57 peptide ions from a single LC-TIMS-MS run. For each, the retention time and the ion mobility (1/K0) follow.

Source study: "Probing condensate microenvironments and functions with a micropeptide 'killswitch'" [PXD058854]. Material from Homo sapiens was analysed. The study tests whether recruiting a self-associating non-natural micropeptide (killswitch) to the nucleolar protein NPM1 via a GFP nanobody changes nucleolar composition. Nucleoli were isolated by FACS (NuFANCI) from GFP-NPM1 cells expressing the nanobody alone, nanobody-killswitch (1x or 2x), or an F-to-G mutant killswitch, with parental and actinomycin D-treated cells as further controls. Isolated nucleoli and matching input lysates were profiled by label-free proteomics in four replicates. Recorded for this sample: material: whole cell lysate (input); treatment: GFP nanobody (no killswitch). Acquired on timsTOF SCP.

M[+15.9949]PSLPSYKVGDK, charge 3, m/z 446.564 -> 1/K0 0.748, RT 29.1 min
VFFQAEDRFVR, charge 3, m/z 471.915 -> 1/K0 0.767, RT 34.3 min
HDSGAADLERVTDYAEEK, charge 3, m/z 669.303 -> 1/K0 0.939, RT 29.2 min
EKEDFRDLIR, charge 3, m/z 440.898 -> 1/K0 0.738, RT 28.1 min
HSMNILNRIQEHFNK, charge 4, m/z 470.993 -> 1/K0 0.752, RT 32.8 min
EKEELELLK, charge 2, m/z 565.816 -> 1/K0 0.897, RT 27.6 min
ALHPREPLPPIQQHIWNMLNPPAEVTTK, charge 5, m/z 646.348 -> 1/K0 0.972, RT 46.6 min
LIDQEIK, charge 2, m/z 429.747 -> 1/K0 0.779, RT 20.7 min
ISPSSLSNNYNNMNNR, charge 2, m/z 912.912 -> 1/K0 1.090, RT 25.1 min
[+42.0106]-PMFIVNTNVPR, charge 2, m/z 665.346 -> 1/K0 0.999, RT 56.0 min
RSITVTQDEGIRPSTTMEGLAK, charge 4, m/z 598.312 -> 1/K0 0.905, RT 30.1 min
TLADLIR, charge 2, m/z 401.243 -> 1/K0 0.749, RT 31.1 min
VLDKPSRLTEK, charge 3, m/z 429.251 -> 1/K0 0.750, RT 13.9 min
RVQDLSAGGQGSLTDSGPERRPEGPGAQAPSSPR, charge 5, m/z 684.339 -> 1/K0 0.968, RT 21.4 min
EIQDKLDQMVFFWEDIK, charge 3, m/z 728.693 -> 1/K0 0.937, RT 60.7 min
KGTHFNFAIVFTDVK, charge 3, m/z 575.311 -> 1/K0 0.796, RT 43.7 min
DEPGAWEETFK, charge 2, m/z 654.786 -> 1/K0 0.932, RT 33.7 min
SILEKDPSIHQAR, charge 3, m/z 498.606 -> 1/K0 0.816, RT 17.5 min
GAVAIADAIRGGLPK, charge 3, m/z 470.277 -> 1/K0 0.756, RT 38.8 min
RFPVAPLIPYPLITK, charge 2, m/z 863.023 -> 1/K0 1.125, RT 53.3 min
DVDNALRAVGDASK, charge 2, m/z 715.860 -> 1/K0 1.016, RT 27.5 min
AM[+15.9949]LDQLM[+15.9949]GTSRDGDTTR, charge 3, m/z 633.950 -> 1/K0 0.879, RT 34.8 min
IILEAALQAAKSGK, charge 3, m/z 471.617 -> 1/K0 0.761, RT 31.3 min
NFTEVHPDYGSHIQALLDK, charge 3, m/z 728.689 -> 1/K0 0.932, RT 38.5 min
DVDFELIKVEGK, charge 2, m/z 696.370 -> 1/K0 1.001, RT 40.0 min
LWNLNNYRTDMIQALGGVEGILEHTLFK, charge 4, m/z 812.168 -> 1/K0 1.067, RT 63.9 min
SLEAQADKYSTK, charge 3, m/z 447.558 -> 1/K0 0.749, RT 15.5 min
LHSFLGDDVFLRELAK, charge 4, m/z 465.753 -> 1/K0 0.759, RT 47.8 min
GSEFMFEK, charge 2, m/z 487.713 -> 1/K0 0.785, RT 29.7 min
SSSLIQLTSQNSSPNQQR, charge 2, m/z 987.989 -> 1/K0 1.151, RT 29.9 min
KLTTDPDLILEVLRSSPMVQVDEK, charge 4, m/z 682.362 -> 1/K0 0.922, RT 58.3 min
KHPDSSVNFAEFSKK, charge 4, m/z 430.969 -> 1/K0 0.759, RT 20.7 min
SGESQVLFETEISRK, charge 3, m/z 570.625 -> 1/K0 0.826, RT 31.8 min
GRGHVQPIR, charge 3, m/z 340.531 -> 1/K0 0.711, RT 10.9 min
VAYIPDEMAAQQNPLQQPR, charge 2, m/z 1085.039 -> 1/K0 1.215, RT 39.2 min
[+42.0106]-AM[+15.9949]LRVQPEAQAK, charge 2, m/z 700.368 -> 1/K0 1.014, RT 23.3 min
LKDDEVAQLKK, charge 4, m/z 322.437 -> 1/K0 0.690, RT 15.1 min
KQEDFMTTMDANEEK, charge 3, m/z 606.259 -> 1/K0 0.894, RT 25.6 min
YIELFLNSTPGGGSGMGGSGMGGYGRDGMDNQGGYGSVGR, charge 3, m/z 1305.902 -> 1/K0 1.153, RT 45.8 min
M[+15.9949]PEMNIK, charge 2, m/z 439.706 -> 1/K0 0.771, RT 24.3 min
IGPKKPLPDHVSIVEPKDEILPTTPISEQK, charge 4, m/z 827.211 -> 1/K0 1.095, RT 36.9 min
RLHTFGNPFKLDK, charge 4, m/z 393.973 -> 1/K0 0.757, RT 28.5 min
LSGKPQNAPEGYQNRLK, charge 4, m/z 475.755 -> 1/K0 0.833, RT 15.8 min
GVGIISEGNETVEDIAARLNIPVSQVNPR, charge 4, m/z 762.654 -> 1/K0 1.002, RT 57.5 min
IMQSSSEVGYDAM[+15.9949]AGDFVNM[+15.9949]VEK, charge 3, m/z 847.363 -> 1/K0 1.018, RT 51.3 min
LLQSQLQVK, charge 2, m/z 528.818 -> 1/K0 0.871, RT 25.6 min
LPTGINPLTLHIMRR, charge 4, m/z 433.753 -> 1/K0 0.710, RT 41.0 min
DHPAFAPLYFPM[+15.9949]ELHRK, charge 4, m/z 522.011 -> 1/K0 0.780, RT 43.5 min
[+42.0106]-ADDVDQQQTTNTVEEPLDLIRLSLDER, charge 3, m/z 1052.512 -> 1/K0 1.086, RT 60.8 min
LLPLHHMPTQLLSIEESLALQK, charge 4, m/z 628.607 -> 1/K0 0.904, RT 52.1 min
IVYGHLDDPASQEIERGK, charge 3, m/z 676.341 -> 1/K0 0.962, RT 26.4 min
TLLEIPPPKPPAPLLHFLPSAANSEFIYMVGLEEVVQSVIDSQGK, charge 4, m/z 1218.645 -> 1/K0 1.097, RT 64.3 min
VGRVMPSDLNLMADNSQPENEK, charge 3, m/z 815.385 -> 1/K0 0.962, RT 35.4 min
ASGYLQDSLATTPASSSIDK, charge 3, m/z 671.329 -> 1/K0 0.954, RT 32.4 min
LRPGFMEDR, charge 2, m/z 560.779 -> 1/K0 0.894, RT 21.4 min
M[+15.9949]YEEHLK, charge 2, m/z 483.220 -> 1/K0 0.835, RT 13.6 min
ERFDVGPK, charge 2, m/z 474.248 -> 1/K0 0.812, RT 16.4 min